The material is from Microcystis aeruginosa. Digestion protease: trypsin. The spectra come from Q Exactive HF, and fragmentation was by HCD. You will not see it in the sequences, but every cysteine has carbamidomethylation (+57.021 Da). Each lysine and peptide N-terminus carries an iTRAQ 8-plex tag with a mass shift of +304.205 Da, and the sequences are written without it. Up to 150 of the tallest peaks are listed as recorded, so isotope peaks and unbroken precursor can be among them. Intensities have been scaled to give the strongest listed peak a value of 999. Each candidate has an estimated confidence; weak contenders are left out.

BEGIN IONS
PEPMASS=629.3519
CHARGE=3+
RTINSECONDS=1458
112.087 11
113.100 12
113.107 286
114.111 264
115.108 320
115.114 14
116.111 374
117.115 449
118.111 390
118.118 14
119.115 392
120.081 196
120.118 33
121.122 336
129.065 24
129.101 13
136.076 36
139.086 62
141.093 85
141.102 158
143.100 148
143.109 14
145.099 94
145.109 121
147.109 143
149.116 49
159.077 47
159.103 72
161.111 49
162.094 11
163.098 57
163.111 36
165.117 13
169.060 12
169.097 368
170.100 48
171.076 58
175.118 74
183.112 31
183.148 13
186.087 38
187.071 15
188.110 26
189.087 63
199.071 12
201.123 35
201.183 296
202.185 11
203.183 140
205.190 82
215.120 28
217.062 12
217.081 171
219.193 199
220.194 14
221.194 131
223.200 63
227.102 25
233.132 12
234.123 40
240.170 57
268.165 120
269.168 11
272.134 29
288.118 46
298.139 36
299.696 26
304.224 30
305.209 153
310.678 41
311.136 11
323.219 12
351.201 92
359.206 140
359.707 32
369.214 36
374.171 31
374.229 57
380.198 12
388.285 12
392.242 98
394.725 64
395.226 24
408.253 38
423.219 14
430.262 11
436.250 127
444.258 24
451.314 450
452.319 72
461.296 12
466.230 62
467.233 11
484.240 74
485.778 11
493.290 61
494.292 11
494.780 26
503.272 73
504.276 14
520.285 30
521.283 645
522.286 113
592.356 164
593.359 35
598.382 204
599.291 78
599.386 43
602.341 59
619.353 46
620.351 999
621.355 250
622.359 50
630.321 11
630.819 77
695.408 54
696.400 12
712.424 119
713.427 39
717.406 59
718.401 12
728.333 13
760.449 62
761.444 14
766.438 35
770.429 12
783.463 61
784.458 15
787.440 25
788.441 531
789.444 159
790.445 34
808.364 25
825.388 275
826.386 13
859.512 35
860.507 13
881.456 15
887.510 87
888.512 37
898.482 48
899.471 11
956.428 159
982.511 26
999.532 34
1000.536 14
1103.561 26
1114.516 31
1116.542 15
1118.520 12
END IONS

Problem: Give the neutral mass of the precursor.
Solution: 1885.034 Da [(m/z − 1.00728) × 3].

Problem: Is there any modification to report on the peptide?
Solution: Modifications to report: none.

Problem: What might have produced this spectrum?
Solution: SEVPAVTDANFK [0.99]

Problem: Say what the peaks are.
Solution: 451.314: y1; 598.382: y2; 299.696: y2²⁺; 712.424: y3; 783.463: y4; 898.482: y5; 999.532: y6; 392.242: b1; 521.283: b2; 620.351: b3; 717.406: b4; 788.441: b5; 887.510: b6; 766.438: y4-NH3; 881.456: y5-NH3; 982.511: y6-NH3; 503.272: b2-H2O; 602.341: b3-H2O; 770.429: b5-H2O; 493.290: a2; 592.356: a3; 760.449: a5; 859.512: a6; 141.102: int PA-CO; 159.077: int DA-CO; 169.097: int PA; 183.112: int VT-H2O; 186.087: int AN; 187.071: int DA; 189.087: int TD-CO; 199.071: int TD-H2O; 201.123: int VT; 217.081: int TD; 268.165: int VPA; 288.118: int TDA; 484.240: int PAVTD; 305.209: intact tag; 113.107: reporter ion; 114.111: reporter ion; 115.108: reporter ion; 115.114: reporter ion; 116.111: reporter ion; 117.115: reporter ion; 118.111: reporter ion; 118.118: reporter ion; 119.115: reporter ion; 120.118: reporter ion; 121.122: reporter ion; 170.100: int PA M+1; 269.168: int VPA M+1; 452.319: y1 M+1; 494.292: a2 M+1; 504.276: b2-H2O M+1; 522.286: b2 M+1; 593.359: a3 M+1; 599.386: y2 M+1; 621.355: b3 M+1; 622.359: b3 M+2; 713.427: y3 M+1; 789.444: b5 M+1; 790.445: b5 M+2; 888.512: b6 M+1; 1000.536: y6 M+1

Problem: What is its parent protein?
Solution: Thioredoxin (trxA, B0JMT7), residues 2 to 13.

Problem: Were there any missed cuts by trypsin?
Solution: There are none.